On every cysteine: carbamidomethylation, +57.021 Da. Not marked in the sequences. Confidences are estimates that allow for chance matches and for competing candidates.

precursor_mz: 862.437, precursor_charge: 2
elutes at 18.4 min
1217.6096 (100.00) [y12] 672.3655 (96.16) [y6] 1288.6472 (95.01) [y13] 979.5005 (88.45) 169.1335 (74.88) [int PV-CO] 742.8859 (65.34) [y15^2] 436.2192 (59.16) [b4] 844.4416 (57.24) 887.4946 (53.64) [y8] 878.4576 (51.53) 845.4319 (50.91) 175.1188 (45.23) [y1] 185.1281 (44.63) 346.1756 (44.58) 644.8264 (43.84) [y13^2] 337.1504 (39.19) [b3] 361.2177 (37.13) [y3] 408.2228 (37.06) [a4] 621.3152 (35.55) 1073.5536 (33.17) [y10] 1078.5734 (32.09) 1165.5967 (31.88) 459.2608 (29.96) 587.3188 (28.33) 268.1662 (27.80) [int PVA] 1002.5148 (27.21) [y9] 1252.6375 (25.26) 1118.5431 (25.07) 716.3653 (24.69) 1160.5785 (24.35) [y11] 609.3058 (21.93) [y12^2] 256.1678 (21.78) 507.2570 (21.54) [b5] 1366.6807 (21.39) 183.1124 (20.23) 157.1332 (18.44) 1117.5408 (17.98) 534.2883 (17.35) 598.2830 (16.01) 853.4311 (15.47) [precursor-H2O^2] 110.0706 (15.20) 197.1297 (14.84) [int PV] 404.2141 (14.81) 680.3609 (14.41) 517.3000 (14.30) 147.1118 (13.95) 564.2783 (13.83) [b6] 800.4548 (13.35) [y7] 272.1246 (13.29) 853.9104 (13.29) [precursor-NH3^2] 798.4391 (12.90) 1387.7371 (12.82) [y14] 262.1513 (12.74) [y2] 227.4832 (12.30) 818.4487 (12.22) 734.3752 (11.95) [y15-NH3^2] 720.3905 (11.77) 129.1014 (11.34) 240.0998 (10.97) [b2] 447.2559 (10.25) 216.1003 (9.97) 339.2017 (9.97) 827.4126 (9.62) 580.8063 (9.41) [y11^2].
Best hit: [Gln->pyro-Glu]-QQPVAGSADSKPVDVSR 0.99
Formula: C72H118N22O27
Calculated mass: 1722.8537 Da
Intensity explained: 54%
Bond coverage: 13 of 16
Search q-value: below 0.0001
Observed mass: 1722.859 Da
Residues whose order the peaks leave open: Q1-Q2, P12-D14
Likely interfering peptide: LAATNSSVTGTVSSSNVK/2 at m/z 861.95, with y1 147.1118, b2 185.1281, y4 447.2559, y5 534.2883, y6 621.3152, y7 720.3905, b9 845.4319, y9 878.4576, y10 979.5005, y11 1078.5734, y12 1165.5967, y13 1252.6375, y14 1366.6807

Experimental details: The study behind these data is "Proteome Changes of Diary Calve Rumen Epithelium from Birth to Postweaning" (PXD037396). Sample from Bos taurus. Experimental condition: strain: Holstein; material: rumen epithelium. For digestion, trypsin was used. Spectra were acquired by HCD fragmentation; the instrument was Q Exactive HF.